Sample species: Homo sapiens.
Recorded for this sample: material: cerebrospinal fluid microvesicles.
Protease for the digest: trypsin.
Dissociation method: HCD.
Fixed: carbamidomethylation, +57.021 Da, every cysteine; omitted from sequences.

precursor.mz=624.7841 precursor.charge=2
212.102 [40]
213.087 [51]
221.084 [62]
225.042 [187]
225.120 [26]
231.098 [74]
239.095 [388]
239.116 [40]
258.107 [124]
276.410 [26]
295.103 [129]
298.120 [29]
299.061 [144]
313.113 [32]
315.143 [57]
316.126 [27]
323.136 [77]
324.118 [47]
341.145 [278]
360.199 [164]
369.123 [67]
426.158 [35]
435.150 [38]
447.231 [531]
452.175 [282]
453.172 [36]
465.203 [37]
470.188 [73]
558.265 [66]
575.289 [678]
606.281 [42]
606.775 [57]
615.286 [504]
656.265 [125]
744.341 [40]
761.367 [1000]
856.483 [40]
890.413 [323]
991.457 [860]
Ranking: {"Q[Deamidated]QTEWQSGQR": "favoured, 80%", "QQ[Deamidated]TEWQSGQR": "outside chance, 15%"}
Species: Homo sapiens; Observed mass: 1247.554 Da
Peak annotations for the leading candidate: 761.367 = y6, 991.457 = y8, 575.289 = y5, 447.231 = y4, 890.413 = y7, 341.145 = b3-H2O, 360.199 = y3, 656.265 = b5-H2O, 258.107 = b2, 231.098 = int. TE, 470.188 = b4-H2O, 558.265 = y5-NH3, 315.143 = int. WQ, 213.087 = int. TE-H2O, 744.341 = y6-NH3